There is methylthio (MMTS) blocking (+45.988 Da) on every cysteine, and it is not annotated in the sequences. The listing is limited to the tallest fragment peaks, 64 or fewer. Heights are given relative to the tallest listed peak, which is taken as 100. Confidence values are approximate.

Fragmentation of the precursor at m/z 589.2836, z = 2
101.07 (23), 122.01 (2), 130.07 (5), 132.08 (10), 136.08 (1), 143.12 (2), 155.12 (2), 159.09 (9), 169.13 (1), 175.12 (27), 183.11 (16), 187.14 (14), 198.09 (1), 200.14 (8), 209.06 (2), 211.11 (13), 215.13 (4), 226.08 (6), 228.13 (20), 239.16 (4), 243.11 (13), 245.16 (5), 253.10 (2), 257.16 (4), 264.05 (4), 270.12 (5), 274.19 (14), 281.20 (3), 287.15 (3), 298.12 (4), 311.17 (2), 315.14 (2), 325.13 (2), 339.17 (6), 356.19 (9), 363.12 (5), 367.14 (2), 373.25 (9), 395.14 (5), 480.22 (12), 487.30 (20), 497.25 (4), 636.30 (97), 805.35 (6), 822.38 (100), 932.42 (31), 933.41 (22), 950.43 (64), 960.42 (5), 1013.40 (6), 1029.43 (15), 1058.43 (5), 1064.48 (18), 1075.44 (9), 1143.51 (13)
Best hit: LNQWCNVVR (99%)
Chemical formula: C50H80N16O13S2
Calculated monoisotopic mass: 1176.5532 Da
Error: -0.5 ppm
Backbone bonds with an ion: 8 of 8
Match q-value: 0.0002
Peak labels: immonium Q 101.07, immonium W 159.09, y1 175.12, a2 200.14, b2-NH3 211.11, b2 228.13, int. NQ 243.11, y2-NH3 257.16, int. CN 264.05, y2 274.19, int. QW-CO 287.15, int. QW 315.14, b3-NH3 339.17, b3 356.19, int. CNV 363.12, y3 373.25, y4 487.30, y5 636.30, y6-NH3 805.35, y6 822.38, y7-NH3 933.41, y7 950.43, y8 1064.48

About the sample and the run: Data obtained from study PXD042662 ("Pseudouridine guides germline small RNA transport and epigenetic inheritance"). The analysed material came from Arabidopsis thaliana. Recorded for this sample: extract: anti-GFP immunoprecipitation. Proteolysis: trypsin. The data come from Orbitrap Exploris 480.